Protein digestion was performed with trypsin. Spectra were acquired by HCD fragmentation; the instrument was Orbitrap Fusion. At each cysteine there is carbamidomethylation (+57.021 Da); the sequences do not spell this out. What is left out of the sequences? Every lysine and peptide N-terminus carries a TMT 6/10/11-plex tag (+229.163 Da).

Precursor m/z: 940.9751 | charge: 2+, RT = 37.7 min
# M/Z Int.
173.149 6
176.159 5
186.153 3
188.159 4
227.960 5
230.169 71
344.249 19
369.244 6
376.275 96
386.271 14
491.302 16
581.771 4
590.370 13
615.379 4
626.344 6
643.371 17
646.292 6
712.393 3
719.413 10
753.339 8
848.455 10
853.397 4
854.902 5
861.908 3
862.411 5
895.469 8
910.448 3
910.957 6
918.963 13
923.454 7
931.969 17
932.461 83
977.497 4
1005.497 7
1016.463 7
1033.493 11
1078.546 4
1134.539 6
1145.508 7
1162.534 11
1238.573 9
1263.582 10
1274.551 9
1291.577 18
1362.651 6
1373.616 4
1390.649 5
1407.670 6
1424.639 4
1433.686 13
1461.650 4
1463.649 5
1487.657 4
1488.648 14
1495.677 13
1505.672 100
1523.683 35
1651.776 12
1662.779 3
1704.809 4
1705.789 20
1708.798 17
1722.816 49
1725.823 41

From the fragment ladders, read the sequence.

Precursor: m/z 940.9751; charge: 2+; neutral mass: 1879.936 Da.

Reading the y ions from the C-terminus, with water plus a proton (19.018) as the start:
y1 376.275: +357.257 = K(+229.16)
y2 491.302: +115.027 = D
y3 590.370: +99.068 = V
y4 719.413: +129.043 = E
y5 848.455: +129.042 = E
y6 977.497: +129.042 = E
y7 1078.546: +101.049 = T
y8 1238.573: +160.027 = C(+57.02)
y(n) 1424.639: +186.066 = a gap consistent with W, or A + D, or E + G
y(n) 1495.677: +71.038 = A
From the last y ion to the whole peptide (MH+): 385.27 = R with the terminal +229.16

Here is the b series, read from the N-terminus and starting from a proton (1.007):
b1 386.271: +385.264 = R with the terminal +229.16
b(n) 643.371: +257.100 = a gap consistent with A + W, or C(+57.02) + P, or E + Q
b(n) 1033.493: +390.122 = residues not identified by this step
b(n) 1162.534: +129.041 = E
b(n) 1291.577: +129.043 = E
b(n) 1390.649: +99.072 = V
b(n) 1505.672: +115.023 = D
From: last b ion; to: whole peptide (MH+ - H2O); difference: 357.26 = K(+229.16)

From these steps alone: RA(186.066 Da)CTEEEVDK.

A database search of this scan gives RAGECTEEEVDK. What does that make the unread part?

Gap 186.066 -> GE (186.064)
Its calculated mass is 1879.935 Da, and the precursor gives 1879.936.

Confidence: confident, 99%
Annotated peaks: b11 (1505.67), y1 (376.28), prec-NH3²⁺ (932.46), tag ion (230.17), b9 (1291.58), prec-H2O²⁺ (931.97), b4 (643.37), y2 (491.30), b11-NH3 (1488.65), b1 (386.27), y3 (590.37), y11 (1495.68), b7 (1033.49), b8 (1162.53), y4 (719.41), a9 (1263.58), y5 (848.46), y8 (1238.57), b9-NH3 (1274.55), b11²⁺ (753.34), b8-NH3 (1145.51), a7 (1005.50), b7-NH3 (1016.46), a10 (1362.65), b4-NH3 (626.34), b9²⁺ (646.29), a8 (1134.54), b10 (1390.65), a4 (615.38), b8²⁺ (581.77), y7 (1078.55), y10 (1424.64), y6 (977.50), b10-NH3 (1373.62), b11-H2O (1487.66)